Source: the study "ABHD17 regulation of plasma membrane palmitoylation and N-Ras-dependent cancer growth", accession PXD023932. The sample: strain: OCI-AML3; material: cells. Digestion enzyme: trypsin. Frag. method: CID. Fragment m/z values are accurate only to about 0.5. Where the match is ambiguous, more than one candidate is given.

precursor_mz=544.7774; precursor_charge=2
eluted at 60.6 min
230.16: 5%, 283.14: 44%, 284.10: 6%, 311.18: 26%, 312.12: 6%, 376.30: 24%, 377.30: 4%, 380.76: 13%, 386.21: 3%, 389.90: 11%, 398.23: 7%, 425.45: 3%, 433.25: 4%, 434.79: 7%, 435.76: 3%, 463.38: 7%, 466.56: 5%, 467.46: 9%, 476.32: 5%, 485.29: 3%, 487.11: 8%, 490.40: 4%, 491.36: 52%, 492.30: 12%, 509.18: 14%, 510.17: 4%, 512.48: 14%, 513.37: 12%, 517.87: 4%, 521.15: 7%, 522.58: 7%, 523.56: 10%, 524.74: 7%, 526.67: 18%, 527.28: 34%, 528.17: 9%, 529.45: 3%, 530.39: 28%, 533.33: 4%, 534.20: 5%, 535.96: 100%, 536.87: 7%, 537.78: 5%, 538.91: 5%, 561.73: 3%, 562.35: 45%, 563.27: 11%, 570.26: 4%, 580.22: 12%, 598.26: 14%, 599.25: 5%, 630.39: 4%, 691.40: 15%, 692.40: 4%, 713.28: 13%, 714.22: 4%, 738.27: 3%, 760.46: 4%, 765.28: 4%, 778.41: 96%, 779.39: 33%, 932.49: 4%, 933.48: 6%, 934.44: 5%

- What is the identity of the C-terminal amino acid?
  Lysine (K)

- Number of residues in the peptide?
  It has 7 residues.

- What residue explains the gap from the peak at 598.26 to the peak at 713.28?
  The separation is 115.02, consistent with aspartate (D) at residue mass 115.03.

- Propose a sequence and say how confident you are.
  YFSEADK(tmt) (confidence 0.99)

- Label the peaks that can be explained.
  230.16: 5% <none>, 283.14: 44% <a2>, 284.10: 6% <none>, 311.18: 26% <b2>, 312.12: 6% <none>, 376.30: 24% <y1>, 377.30: 4% <y1 isotope>, 380.76: 13% <y5-H2O²⁺>, 386.21: 3% <none>, 389.90: 11% <y5²⁺>, 398.23: 7% <b3>, 425.45: 3% <none>, 433.25: 4% <none>, 434.79: 7% <none>, 435.76: 3% <none>, 463.38: 7% <none>, 466.56: 5% <none>, 467.46: 9% <none>, 476.32: 5% <none>, 485.29: 3% <none>, 487.11: 8% <none>, 490.40: 4% <none>, 491.36: 52% <y2>, 492.30: 12% <y2 isotope>, 509.18: 14% <b4-H2O>, 510.17: 4% <b4-H2O isotope>, 512.48: 14% <none>, 513.37: 12% <none>, 517.87: 4% <none>, 521.15: 7% <none>, 522.58: 7% <none>, 523.56: 10% <none>, 524.74: 7% <none>, 526.67: 18% <none>, 527.28: 34% <b4>, 528.17: 9% <b4 isotope>, 529.45: 3% <none>, 530.39: 28% <none>, 533.33: 4% <none>, 534.20: 5% <none>, 535.96: 100% <parent-H2O²⁺>, 536.87: 7% <none>, 537.78: 5% <none>, 538.91: 5% <none>, 561.73: 3% <none>, 562.35: 45% <y3>, 563.27: 11% <y3 isotope>, 570.26: 4% <a5>, 580.22: 12% <b5-H2O>, 598.26: 14% <b5>, 599.25: 5% <b5 isotope>, 630.39: 4% <none>, 691.40: 15% <y4>, 692.40: 4% <y4 isotope>, 713.28: 13% <b6>, 714.22: 4% <b6 isotope>, 738.27: 3% <none>, 760.46: 4% <y5-H2O>, 765.28: 4% <none>, 778.41: 96% <y5>, 779.39: 33% <y5 isotope>, 932.49: 4% <none>, 933.48: 6% <none>, 934.44: 5% <none>

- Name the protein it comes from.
  Inosine-5'-monophosphate dehydrogenase 2 (IMPDH2, P12268), residues 430 to 436.

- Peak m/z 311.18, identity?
  Identity of m/z 311.18: b2 - the first 2 residues (YF), charge 1+.

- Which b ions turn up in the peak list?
  b2, b3, b4, b5 and b6.

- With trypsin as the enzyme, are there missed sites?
  It has none.